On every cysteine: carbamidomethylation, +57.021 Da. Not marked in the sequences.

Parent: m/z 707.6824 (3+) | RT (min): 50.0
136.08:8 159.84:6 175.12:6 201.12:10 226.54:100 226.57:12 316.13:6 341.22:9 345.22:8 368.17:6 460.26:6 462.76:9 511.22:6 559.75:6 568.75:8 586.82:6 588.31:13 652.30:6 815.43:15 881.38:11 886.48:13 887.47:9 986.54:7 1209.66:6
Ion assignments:
y1 +R	175.12
y3 +AV	345.22
y4 +D	460.26
y5 +Q	588.31
y7 +NL	815.43
y8 +A	886.48
b7	652.30
b9 +ND	881.38
b12 2+ +PSA	568.75
b12-H2O 2+	559.75
Rank 1: SGGEAHINDPSAVANLQDAVR
Estimated probability: 90%
Calculated mass: 2120.0247 Da
Precursor mass error: +0.3 ppm
Backbone bonds with an ion: 9 of 20
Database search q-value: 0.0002
Precursor neutral mass: 2120.025 Da

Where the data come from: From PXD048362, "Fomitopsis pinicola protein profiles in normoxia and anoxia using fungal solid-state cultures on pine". Sample organism: Fomitopsis pinicola. The proteins underwent trypsin digestion. The mass spectrometer was Orbitrap Exploris 480.